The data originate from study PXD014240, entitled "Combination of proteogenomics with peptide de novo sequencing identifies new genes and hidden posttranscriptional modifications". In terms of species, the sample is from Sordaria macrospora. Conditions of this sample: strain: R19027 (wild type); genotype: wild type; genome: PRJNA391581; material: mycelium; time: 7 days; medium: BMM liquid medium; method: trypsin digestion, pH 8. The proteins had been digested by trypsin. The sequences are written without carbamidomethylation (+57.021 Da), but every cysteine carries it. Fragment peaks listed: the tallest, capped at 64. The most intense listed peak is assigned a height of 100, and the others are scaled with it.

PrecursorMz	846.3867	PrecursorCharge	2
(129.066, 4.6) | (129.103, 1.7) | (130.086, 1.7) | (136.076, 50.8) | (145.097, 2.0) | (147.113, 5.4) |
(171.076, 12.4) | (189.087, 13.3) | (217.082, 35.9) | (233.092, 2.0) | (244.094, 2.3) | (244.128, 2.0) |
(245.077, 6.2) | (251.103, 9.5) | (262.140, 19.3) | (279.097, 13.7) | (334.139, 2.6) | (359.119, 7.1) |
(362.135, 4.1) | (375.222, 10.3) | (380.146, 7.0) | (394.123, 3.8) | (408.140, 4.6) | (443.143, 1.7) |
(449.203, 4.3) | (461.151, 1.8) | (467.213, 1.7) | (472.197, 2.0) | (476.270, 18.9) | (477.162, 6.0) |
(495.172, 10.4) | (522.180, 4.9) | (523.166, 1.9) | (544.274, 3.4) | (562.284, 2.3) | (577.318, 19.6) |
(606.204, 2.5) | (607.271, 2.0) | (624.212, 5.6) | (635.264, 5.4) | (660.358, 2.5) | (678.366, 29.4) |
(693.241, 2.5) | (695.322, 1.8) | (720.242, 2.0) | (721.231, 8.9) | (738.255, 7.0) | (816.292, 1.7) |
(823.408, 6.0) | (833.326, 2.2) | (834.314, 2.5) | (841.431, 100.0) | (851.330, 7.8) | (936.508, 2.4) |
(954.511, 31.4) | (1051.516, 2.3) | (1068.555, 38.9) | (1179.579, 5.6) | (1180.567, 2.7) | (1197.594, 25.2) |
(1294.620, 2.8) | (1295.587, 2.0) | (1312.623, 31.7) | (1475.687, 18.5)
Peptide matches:
* TDYDENIYTTTIDK, probability 0.99
Modified residues: none; Molecular formula: C73H110N16O30; Calculated mass: 1690.7574 Da; Mass error: +0.9 ppm; Source protein: LsmAD domain-containing protein (SMACR_04147, A0A8S8ZR90); Location: 99-112; Neutral mass: 1690.759 Da
Explained peaks: 129.103 y1-H2O | 130.086 y1-NH3 | 136.076 immonium Y | 147.113 y1 | 189.087 a2 | 217.082 b2 | 244.094 EN internal | 244.128 y2-H2O | 245.077 DE internal | 251.103 DY-CO internal | 262.140 y2 | 279.097 DY internal | 359.119 DEN internal | 362.135 b3-H2O | 375.222 y3 | 380.146 b3 | 394.123 DYD internal | 408.140 YDE internal | 467.213 YTTT internal | 476.270 y4 | 477.162 b4-H2O | 495.172 b4 | 522.180 YDEN internal | 523.166 DYDE internal | 577.318 y5 | 606.204 b5-H2O | 624.212 b5 | 660.358 y6-H2O | 678.366 y6 | 720.242 b6-H2O | 721.231 b6-NH3 | 738.255 b6 | 833.326 b7-H2O | 834.314 b7-NH3 | 841.431 y7 | 936.508 y8-H2O | 954.511 y8 | 1068.555 y9 | 1179.579 y10-H2O | 1180.567 y10-NH3 | 1197.594 y10 | 1294.620 y11-H2O | 1295.587 y11-NH3 | 1312.623 y11 | 1475.687 y12